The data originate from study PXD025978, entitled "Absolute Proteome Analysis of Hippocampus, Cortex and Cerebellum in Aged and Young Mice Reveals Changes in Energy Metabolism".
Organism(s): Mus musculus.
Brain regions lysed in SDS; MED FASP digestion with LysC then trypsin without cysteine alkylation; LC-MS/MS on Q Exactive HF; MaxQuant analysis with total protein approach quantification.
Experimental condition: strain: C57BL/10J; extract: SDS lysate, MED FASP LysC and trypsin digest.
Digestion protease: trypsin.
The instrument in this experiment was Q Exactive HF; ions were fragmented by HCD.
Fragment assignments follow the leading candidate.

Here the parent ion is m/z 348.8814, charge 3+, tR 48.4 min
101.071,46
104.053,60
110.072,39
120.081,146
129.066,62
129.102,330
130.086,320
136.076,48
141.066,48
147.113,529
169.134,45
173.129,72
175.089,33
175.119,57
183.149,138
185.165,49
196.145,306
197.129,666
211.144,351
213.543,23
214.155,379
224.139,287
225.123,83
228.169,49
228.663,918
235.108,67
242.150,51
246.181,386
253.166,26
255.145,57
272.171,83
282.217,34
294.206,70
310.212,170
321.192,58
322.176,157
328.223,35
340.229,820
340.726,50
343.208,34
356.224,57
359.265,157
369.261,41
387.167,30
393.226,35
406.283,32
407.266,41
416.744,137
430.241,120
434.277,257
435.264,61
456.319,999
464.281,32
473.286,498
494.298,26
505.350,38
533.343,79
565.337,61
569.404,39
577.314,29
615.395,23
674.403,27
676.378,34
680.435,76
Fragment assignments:
y1: 175.119
y2: 272.171
y3: 343.208
y4: 430.241
y5: 577.314
y6: 676.378
y7²⁺: 416.744
y8²⁺: 473.286
b3: 369.261
b5: 615.395
y2-NH3: 255.145
y8-H2O²⁺: 464.281
a2: 185.165
immonium F: 120.081
Possible sequences:
1) VLRVFSAPR	90%
PTMs: none
Precursor mass error: -1.6 ppm
Backbone bonds with an ion: 8 of 8
From protein: Elongator complex protein 2 (Elp2, Q91WG4)
Taxon: Mus musculus